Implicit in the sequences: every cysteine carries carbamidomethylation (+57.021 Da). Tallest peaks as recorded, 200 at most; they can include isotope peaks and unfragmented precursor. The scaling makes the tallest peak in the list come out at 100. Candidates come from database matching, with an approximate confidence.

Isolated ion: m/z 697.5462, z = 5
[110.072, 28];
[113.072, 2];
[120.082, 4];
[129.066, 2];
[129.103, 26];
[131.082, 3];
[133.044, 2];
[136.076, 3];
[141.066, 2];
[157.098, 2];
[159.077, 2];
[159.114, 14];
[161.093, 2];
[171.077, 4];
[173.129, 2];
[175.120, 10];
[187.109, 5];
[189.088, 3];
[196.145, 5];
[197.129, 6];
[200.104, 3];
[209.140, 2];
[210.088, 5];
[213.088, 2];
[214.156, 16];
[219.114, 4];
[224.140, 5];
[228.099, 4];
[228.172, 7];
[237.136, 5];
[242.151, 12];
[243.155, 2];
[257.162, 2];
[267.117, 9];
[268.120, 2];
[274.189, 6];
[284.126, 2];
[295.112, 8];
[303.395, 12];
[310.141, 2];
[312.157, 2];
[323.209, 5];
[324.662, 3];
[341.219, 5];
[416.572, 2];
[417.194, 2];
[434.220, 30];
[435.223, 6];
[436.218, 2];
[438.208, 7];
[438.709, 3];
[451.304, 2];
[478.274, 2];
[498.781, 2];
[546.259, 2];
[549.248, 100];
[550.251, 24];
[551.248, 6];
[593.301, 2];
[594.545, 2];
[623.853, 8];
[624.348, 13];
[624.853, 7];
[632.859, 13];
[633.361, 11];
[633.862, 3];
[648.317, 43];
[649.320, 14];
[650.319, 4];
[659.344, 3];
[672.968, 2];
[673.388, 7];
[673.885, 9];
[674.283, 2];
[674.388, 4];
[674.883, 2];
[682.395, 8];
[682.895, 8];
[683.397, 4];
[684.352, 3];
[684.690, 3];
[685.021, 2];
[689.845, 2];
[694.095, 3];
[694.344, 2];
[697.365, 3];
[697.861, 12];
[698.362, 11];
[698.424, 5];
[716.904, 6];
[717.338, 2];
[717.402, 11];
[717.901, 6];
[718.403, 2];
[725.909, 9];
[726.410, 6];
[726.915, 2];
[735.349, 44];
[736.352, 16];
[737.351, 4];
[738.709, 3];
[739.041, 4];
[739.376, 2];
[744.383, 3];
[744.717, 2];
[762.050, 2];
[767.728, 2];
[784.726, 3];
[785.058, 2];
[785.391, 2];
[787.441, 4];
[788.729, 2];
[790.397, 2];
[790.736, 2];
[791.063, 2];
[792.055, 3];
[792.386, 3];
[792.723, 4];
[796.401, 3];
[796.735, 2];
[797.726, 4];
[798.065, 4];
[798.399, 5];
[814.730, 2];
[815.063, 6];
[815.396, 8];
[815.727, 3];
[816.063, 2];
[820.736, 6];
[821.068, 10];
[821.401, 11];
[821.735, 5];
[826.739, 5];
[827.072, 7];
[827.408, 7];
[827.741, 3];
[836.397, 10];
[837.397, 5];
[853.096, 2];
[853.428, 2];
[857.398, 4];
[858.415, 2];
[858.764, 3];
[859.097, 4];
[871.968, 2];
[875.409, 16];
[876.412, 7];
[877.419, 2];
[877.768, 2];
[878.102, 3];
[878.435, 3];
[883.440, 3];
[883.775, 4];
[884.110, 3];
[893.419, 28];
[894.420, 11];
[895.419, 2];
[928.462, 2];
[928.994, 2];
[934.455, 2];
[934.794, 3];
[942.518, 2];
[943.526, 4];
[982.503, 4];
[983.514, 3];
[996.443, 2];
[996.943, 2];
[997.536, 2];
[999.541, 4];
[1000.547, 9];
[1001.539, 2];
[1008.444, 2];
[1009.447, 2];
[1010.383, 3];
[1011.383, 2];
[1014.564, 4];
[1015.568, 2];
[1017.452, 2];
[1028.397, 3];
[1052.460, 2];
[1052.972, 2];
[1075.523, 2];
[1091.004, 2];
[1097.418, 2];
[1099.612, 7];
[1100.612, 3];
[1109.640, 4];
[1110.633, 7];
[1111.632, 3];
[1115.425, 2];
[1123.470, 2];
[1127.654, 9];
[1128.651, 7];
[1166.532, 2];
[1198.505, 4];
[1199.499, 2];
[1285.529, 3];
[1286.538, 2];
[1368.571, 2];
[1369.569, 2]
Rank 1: QIVKPDVSFIHVSPPDNHGYCSLGTSVDCVR - 99%
Molecular formula: C151H235N43O48S2
Precursor error: +6.7 ppm
Intensity explained: 67%
Cleavages seen: 18 of 30
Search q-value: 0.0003
Protein match: GM14349p (anon-WO0153538.36, Q9VAC1)
Taxon: Drosophila melanogaster
Measured neutral mass: 3482.695 Da
Stretches of unproven order: Q1-I2, K4-F9, P14-Y20
Annotated peaks: 549.248 y4 | 735.349 y6 | 648.317 y5 | 434.220 y3 | 893.419 y8 | 110.072 immonium H | 550.251 y4 iso1 | 736.352 y6 iso1 | 875.409 y8-H2O | 214.156 a2 | 649.320 y29 5+ | 159.114 int. VS-CO | 624.348 b11-NH3 2+ | 632.859 b11 2+ | 242.151 b2 | 894.420 y8 iso1 | 633.361 b11 2+ iso1 | 717.402 b13-NH3 2+ | 836.397 y7 | 175.120 y1 | 725.909 b13 2+ | 673.885 b12-NH3 2+ | 1127.654 b10 | 682.395 b12 2+ | 682.895 b12 2+ iso1 | 623.853 b11-H2O 2+ | 1110.633 b10-NH3 | 438.208 y8-H2O 2+ | 673.388 b12-H2O 2+ | 624.853 b11-NH3 2+ iso1 | 876.412 y8-H2O iso1 | 228.172 int. VK | 827.408 b22 3+ iso2 | 827.072 b22 3+ iso1 | 1128.651 b10 iso1 | 717.901 b13-NH3 2+ iso1 | 726.410 b13 2+ iso1 | 435.223 y3 iso1 | 716.904 b13-H2O 2+ | 274.189 y2 | 224.140 b2-H2O | 826.739 b22 3+ | 187.109 int. VS | 341.219 b3 | 798.399 b21 3+ iso2 | 323.209 b3-H2O | 837.397 y7 iso1 | 237.136 int. HV | 674.388 b12-NH3 2+ iso1 | 737.351 y6 iso2 | 797.726 b21 3+ | 1014.564 b9 | 120.082 immonium F | 798.065 b21 3+ iso1 | 1109.640 b10-H2O | 171.077 int. TS-H2O | 883.775 b24 3+ iso1 | 683.397 b12 2+ iso2 | 884.110 b24 3+ iso2 | 136.076 immonium Y | 659.344 int. PDVSFI | 744.383 b20 3+ | 131.082 int. GT-CO | 438.709 y8-H2O 2+ iso1 | 633.862 b11 2+ iso2 | 324.662 y5 2+ | 1111.632 b10-NH3 iso1 | 189.088 int. TS | 883.440 b24 3+ | 827.741 b22 3+ iso3 | 159.077 int. GT | 133.044 immonium C(cam) | 726.915 b13 2+ iso2 | 213.088 int. PD | 717.338 y6-H2O | 451.304 b4-H2O | 209.140 int. HV-CO | 895.419 y8 iso2 | 871.968 b16-NH3 2+ | 877.419 y8-H2O iso2 | 1075.523 y10-H2O | 1017.452 y18 2+ | 1052.460 y19-NH3 2+ | 718.403 b13-NH3 2+ iso2 | 141.066 int. GT-H2O | 1015.568 b9 iso1 | 744.717 b20 3+ iso1 | 310.141 int. PPD | 997.536 b9-NH3 | 257.162 y2-NH3 | 312.157 int. PDV | 417.194 y3-NH3 | 161.093 int. TS-CO | 498.781 b9-H2O 2+ | 546.259 int. PDVSF | 1008.444 y18-H2O 2+ | 243.155 b2 iso1

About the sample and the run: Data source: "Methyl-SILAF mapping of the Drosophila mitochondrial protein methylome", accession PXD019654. Sample origin: Drosophila melanogaster. The peptides result from digestion with trypsin. Fragmentation by HCD.